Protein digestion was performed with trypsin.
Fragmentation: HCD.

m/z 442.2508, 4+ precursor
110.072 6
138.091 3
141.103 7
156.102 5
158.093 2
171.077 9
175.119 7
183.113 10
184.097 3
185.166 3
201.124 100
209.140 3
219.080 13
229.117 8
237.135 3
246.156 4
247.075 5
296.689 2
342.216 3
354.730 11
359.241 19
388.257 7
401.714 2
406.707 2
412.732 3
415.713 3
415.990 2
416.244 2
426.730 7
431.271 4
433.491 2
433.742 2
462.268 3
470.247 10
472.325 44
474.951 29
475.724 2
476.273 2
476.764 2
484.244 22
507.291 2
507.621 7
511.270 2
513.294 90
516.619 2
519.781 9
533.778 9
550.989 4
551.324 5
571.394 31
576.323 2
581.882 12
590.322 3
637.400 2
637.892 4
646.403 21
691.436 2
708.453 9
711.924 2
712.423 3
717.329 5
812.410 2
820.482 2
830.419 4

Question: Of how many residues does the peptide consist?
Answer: Number of residues: 15.

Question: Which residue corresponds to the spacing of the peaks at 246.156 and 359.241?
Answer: With a residue mass of 113.084, leucine or isoleucine (L/I) matches the gap of 113.085.

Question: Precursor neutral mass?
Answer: The m/z less the proton mass (1.00728), all multiplied by 4, is 1764.974 Da.

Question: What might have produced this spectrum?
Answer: DLDMEGRKIHVILAR
Confidence: 99%

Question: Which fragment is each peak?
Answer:
a2: 201.12
y13+++: 513.29
y4: 472.33
y5: 571.39
y12+++: 474.95
y11++: 646.40
y3: 359.24
int. DM-CO: 219.08
y10++: 581.88
y6++: 354.73
y6: 708.45
b2: 229.12
y1: 175.12
y10+++: 388.26
Imm-H: 110.07
int. DM: 247.08
y14+++ isotope: 551.32
y11-NH3++: 637.89
y11+++: 431.27
y14+++: 550.99
y2: 246.16
y12++ isotope: 712.42
y3-NH3: 342.22
int. HV-CO: 209.14
int. HV: 237.14
y12++: 711.92
y11-H2O++: 637.40
y1-NH3: 158.09

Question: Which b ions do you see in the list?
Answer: b2.

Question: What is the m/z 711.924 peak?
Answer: For m/z 711.924, the assignment is y12++: the last 12 residues (MEGRKIHVILAR), charge 2+.

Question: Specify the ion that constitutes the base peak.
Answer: The peak at m/z 201.124 is the ion a2, which here means the first 2 residues (DL), charge 1+, minus CO.

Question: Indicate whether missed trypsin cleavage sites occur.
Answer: Yes: after R7 and K8 (2 in all).